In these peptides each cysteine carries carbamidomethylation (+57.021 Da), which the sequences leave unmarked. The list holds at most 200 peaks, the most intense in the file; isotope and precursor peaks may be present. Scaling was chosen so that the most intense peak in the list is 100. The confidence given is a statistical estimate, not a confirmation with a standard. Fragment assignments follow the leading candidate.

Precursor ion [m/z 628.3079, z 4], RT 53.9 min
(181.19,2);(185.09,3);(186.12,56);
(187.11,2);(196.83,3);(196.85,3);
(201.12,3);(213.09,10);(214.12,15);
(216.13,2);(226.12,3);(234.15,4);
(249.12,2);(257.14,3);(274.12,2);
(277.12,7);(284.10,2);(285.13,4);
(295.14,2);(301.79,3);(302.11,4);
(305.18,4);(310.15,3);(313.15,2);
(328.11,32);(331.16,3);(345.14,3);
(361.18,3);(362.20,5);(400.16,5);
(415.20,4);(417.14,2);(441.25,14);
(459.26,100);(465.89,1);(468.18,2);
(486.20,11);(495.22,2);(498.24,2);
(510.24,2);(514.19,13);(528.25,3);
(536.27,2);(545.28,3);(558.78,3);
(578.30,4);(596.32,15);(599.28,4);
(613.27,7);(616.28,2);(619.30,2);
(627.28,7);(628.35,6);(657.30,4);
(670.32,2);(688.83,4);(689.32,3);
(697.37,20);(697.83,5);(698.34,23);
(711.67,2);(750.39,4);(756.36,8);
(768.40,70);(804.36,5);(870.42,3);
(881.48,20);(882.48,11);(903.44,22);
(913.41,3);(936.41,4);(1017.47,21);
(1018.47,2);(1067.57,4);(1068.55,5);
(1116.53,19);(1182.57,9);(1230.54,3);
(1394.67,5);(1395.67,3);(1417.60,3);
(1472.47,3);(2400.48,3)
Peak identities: 459.26 -> y(5) | 768.40 -> y(8) | 186.12 -> a(2) | 328.11 -> internal PDD | 1017.47 -> b(8) | 697.37 -> y(7) | 881.48 -> y(9) | 1116.53 -> b(9) | 596.32 -> y(6) | 214.12 -> b(2) | 441.25 -> y(9)^2+ | 213.09 -> internal PD | 1182.57 -> y(11) | 613.27 -> b(5) | 277.12 -> internal FE | 627.28 -> internal PDDWL | 697.83 -> y(13)^2+ | 1394.67 -> y(13) | 362.20 -> y(4) | 400.16 -> internal FHD | 285.13 -> internal FH | 234.15 -> y(2) | 1067.57 -> y(10) | 305.18 -> y(3) | 578.30 -> y(6)-H2O | 688.83 -> y(13)-H2O^2+ | 302.11 -> internal DW | 415.20 -> internal DWL | 750.39 -> y(8)-H2O | 226.12 -> internal PGA | 257.14 -> internal FH-CO | 870.42 -> b(7)-H2O | 185.09 -> internal PD-CO | 1395.67 -> y(13) iso1 | 361.18 -> b(3) | 558.78 -> b(9)^2+ | 310.15 -> internal ATH | 689.32 -> y(13)-NH3^2+ | 313.15 -> internal PGAS | 1018.47 -> b(8) iso1 | 274.12 -> internal DW-CO | 417.14 -> internal DDW | 249.12 -> internal FE-CO | 216.13 -> y(2)-H2O
Interpretation: NVFHDKFEVPDDWLATHPGASK (confidence 0.99)
Modifications: none
Chemical formula: C115H164N30O34
Theoretical neutral mass: 2509.2026 Da
Precursor error: -0.1 ppm
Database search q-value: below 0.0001
Protein's organism: Sordaria macrospora
Measured neutral mass: 2509.202 Da
Residues whose order the peaks leave open: N1-V2, H4-D5, K6-E8, P10-D11, S21-K22

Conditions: In terms of species, the sample is from Sordaria macrospora. Sample conditions: strain: R19027 (wild type); genotype: wild type; genome: PRJNA391581; material: mycelium; time: 7 days; medium: BMM liquid medium; method: trypsin digestion, pH 8. Cleavage enzyme: trypsin.